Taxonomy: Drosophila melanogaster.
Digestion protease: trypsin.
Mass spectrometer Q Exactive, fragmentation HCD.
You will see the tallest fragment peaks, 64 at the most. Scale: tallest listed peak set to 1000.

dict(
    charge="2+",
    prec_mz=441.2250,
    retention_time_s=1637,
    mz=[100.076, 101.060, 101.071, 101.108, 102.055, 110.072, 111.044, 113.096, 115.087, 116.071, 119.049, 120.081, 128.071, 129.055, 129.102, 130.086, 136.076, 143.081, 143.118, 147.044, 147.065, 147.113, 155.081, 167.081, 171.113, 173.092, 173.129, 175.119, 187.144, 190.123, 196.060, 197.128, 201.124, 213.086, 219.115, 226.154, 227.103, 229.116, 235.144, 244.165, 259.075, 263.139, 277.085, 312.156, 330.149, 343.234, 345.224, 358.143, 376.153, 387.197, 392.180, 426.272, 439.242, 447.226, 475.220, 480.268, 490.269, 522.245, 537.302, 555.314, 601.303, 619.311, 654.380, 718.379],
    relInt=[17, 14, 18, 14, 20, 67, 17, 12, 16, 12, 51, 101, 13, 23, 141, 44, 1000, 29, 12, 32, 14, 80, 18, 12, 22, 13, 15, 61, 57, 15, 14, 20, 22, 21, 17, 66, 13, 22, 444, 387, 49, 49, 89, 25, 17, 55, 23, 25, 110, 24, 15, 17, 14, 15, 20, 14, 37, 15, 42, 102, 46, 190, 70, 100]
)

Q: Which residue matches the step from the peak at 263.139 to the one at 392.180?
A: A difference of 129.041 is observed; it matches glutamate (E), residue mass 129.043.

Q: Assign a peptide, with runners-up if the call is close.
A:
1. YVEM(ox)VPK (confident)

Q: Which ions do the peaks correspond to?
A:
Imm-K: 101.108
Imm-E: 102.055
y1-H2O: 129.102
y1-NH3: 130.086
Imm-Y: 136.076
y1: 147.113
int VP: 197.128
int VE-CO: 201.124
y2-H2O: 226.154
int VE: 229.116
a2: 235.144
y2: 244.165
int EM(ox)-H2O: 259.075
b2: 263.139
int EM(ox): 277.085
y3: 343.234
int VEM(ox)-H2O: 358.143
int VEM(ox): 376.153
b3: 392.180
y4-CH4SO: 426.272
b4-CH4SO: 475.220
y4: 490.269
y5-CH4SO: 555.314
y5-H2O: 601.303
y5: 619.311
y6-CH4SO: 654.380
y6: 718.379

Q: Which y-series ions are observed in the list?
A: y1, y2, y3, y4, y5 and y6.

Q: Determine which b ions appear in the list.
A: b2 and b3.

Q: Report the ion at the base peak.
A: The m/z 136.076 peak is Imm-Y, meaning the immonium ion of tyrosine.